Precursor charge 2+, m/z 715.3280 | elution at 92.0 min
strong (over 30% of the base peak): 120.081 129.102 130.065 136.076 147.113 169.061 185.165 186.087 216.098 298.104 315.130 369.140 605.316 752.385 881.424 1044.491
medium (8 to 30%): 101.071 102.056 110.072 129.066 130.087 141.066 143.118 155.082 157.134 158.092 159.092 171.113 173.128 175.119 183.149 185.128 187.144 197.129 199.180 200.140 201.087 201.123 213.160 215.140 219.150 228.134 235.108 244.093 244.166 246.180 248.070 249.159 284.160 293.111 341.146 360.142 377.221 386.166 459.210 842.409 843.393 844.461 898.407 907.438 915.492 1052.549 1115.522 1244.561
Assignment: ANEAYEFPMMVK
Reliability: 0.99
Runners-up: none close
Formula: C64H96N14O19S2 | Monoisotopic mass: 1428.6418 Da | Precursor error: -0.2 ppm | Intensity explained: 65% | Bond coverage: 9 of 11 | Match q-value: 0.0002
Explained peaks: immonium E (102.056); immonium F (120.081); y1-H2O (129.102); y1-NH3 (130.087); immonium Y (136.076); y1 (147.113); a2 (158.092); b2-NH3 (169.061); b2 (186.087); int. EA (201.087); int. NE-CO (216.098); int. AY (235.108); int. NE (244.093); y2 (246.180); int. YE (293.111); b3-NH3 (298.104); b3 (315.130); int. PMM (360.142); b4-NH3 (369.140); y3 (377.221); b4 (386.166); int. PMMV (459.210); y5 (605.316); y6 (752.385); y7 (881.424); y8 (1044.491); y9 (1115.522); y10 (1244.561)

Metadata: The digesting enzyme was trypsin.